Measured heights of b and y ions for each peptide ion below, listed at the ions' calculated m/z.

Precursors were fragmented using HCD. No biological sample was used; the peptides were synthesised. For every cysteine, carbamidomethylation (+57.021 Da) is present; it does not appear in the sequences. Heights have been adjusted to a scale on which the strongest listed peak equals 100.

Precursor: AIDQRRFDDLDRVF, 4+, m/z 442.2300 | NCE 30
166.086 8 y1
185.128 9 b2
265.155 1 y2
300.155 3 b3
325.187 2 y5^2
421.256 15 y3
440.214 3 y7^2
489.588 79 y11^3
501.255 21 b12^3
501.759 4 b8^2
527.930 100 y12^3
536.283 35 y4
559.273 68 b9^2
565.625 67 y13^3
615.815 3 b10^2
649.367 9 y5
673.328 3 b11^2
764.394 6 y6

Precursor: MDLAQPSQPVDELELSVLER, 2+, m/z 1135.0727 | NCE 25
175.119 3 y1
247.075 9 b2
304.162 4 y2
360.159 30 b3
417.246 10 y3
431.196 32 b4
516.314 5 y4
559.254 45 b5
603.346 13 y5
656.307 3 b6
699.877 3 y12^2
716.430 8 y6
743.339 5 b7
763.907 2 y13^2
845.473 7 y7
855.949 58 y15^2
871.398 18 b8
919.978 13 y16^2
955.497 2 y17^2
958.557 6 y8
1012.039 2 y18^2
1067.519 2 b10
1087.599 7 y9
1202.626 9 y10
1301.695 2 y11
1398.747 77 y12
1526.806 5 y13
1613.838 5 y14
1666.799 1 b15
1710.891 100 y15
1838.949 2 y16

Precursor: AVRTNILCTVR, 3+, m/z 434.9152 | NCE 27
175.119 5 y1
268.136 4 y4^2
271.656 3 b5^2
274.187 3 y2
324.679 3 y5^2
328.198 3 b6^2
375.235 15 y3
535.266 100 y4
542.305 40 b5
566.816 6 y9^2
616.351 2 y10^2
648.350 28 y5
655.389 65 b6
768.473 6 b7

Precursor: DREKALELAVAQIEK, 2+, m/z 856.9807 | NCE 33
147.113 89 y1
272.135 13 b2
276.155 71 y2
389.239 78 y3
401.178 14 b3
478.264 15 b8^2
513.783 78 b9^2
517.298 21 y4
529.273 14 b4
563.317 74 b10^2
588.335 63 y5
598.835 46 b11^2
600.310 17 b5
662.865 70 b12^2
687.404 21 y6
713.394 28 b6
719.407 17 b13^2
783.928 31 b14^2
799.467 94 y14^2
842.437 45 b7
955.521 22 b8
1026.558 69 b9
1125.626 72 b10
1196.663 89 b11
1324.722 100 b12
1437.806 31 b13

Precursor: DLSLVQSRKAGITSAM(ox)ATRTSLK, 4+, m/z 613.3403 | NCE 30
147.113 10 y1
202.131 10 y5^3
229.118 22 b2
260.197 2 y2
316.150 11 b3
429.234 2 b4
541.287 2 y10^2
549.817 1 b10^2
569.989 2 y16^3
591.811 4 y11^2
599.000 7 y17^3
641.686 19 y18^3
648.353 2 y12^2
674.709 31 y19^3
676.864 6 y13^2
712.404 27 y20^3
731.055 4 b21^3
741.414 100 y21^3
776.462 4 y7
923.498 2 y8

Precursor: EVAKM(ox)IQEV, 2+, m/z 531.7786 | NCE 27
118.086 26 y1
229.118 100 b2
247.129 21 y2
300.155 2 b3
375.187 10 y3
408.718 8 b7^2
417.723 2 y7^2
428.250 3 b4
467.257 1 y8^2
473.239 13 b8^2
488.271 1 y4
575.286 4 b5
635.307 2 y5
688.370 15 b6
763.402 11 y6
816.428 33 b7
834.439 44 y7
933.507 1 y8
945.471 13 b8

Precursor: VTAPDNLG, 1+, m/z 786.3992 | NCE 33
201.123 5 b2
303.166 8 y3
418.193 5 y4
484.240 5 b5
515.246 100 y5
586.283 28 y6
598.283 4 b6
711.367 10 b7

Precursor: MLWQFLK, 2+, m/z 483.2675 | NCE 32
147.113 15 y1
245.132 15 b2
260.197 9 y2
361.205 2 y5^2
407.265 38 y3
417.747 2 y6^2
431.211 2 b3
535.324 19 y4
559.270 1 b4
721.403 100 y5
834.487 36 y6

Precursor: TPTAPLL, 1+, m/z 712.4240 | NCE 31
199.108 22 b2
245.186 13 y2
300.155 15 b3
342.239 100 y3
371.193 43 b4
413.276 12 y4
468.245 7 b5
581.329 10 b6
611.376 8 y6

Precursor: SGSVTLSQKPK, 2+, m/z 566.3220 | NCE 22
145.061 5 b2
232.093 13 b3
244.166 60 y2
331.161 16 b4
372.261 13 y3
401.245 8 y7^2
432.209 14 b5
450.779 17 y8^2
494.295 29 y9^2
500.319 11 y4
522.806 15 y10^2
545.293 12 b6
587.351 58 y5
632.325 6 b7
700.435 43 y6
760.384 8 b8
801.483 100 y7
888.479 23 b9
900.551 7 y8

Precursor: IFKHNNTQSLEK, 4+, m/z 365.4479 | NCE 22
147.113 30 y1
195.123 4 y3^2
238.639 7 y4^2
261.160 12 b2
276.155 63 y2
285.821 8 b7^3
328.507 7 b8^3
357.512 4 y9^3
377.703 13 b6^2
389.239 54 y3
400.211 2 y10^3
410.214 2 y7^2
428.227 32 b7^2
438.226 13 b11^3
449.233 12 y11^3
476.271 100 y4
492.257 26 b8^2
535.765 29 y9^2
604.330 2 y5
754.399 2 b6

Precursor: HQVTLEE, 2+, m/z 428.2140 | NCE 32
148.060 100 y1
233.624 6 b4^2
266.125 81 b2
277.103 4 y2
365.193 36 b3
466.241 40 b4
579.325 26 b5
708.367 16 b6

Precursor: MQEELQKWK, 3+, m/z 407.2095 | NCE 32
147.113 62 y1
231.147 2 y3^2
260.106 27 b2
295.176 2 y4^2
333.192 100 y2
351.719 19 y5^2
389.149 12 b3
416.240 7 y6^2
461.287 57 y3
480.761 8 y7^2
518.192 8 b4
544.790 3 y8^2
589.346 39 y4
702.430 34 y5
831.472 21 y6
960.515 5 y7